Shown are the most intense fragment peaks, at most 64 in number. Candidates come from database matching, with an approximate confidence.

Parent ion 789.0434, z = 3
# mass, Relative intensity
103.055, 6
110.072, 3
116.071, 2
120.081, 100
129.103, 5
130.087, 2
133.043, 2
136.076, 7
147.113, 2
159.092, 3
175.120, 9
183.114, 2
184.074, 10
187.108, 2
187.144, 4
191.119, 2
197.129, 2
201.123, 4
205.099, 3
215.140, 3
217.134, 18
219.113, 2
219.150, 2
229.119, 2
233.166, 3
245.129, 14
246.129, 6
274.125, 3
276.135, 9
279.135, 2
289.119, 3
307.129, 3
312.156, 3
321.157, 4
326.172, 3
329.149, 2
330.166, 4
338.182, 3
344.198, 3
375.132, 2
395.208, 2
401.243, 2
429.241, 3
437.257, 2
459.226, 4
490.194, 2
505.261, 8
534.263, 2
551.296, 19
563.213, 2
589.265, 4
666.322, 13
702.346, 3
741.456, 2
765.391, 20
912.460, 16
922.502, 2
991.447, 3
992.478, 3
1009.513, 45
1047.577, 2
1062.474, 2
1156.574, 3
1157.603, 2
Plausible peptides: {"LTDVC(cam)ISSDAFFPFVDNVYR": "confident"}
Elemental formula: C108H157N25O33S; Theoretical neutral mass: 2364.1096 Da; Explained intensity: 82%; Species: Neurospora crassa; Residues whose order the peaks leave open: L1-T2, S7-D9
Matched peaks:
120.08: immonium F
133.04: immonium C(cam)
136.08: immonium Y
175.12: y1
183.11: internal-IS-H2O
187.14: a2
191.12: internal-AF-CO
197.13: b2-H2O
201.12: internal-IS
215.14: b2
217.13: internal-FP-CO
219.11: internal-AF
245.13: internal-FP
246.13: internal-C(cam)I-CO
274.13: internal-C(cam)I
312.16: b3-H2O
321.16: y2-NH3
329.15: internal-VDN
330.17: b3
338.18: y2
344.20: internal-PFV
375.13: internal-DVC(cam)
401.24: a4
429.24: b4
437.26: y3
459.23: internal-PFVD
505.26: y8(2+)
534.26: y4-NH3
551.30: y4
589.27: b5
666.32: y5
702.35: b6
765.39: y6
912.46: y7
991.45: b9
992.48: y8-NH3
1009.51: y8
1062.47: b10
1156.57: y9

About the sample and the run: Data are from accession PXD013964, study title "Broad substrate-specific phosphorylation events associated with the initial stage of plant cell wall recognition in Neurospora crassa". Sample from Neurospora crassa. Sample conditions: strain: FGSC 2489; genotype: wild type; medium: Vogel's salts, pre-grown on 2% sucrose; treatment: cellobiose; dose: 0.5%; time: 2 minute. The proteins were cleaved with trypsin. MS instrument: Q Exactive.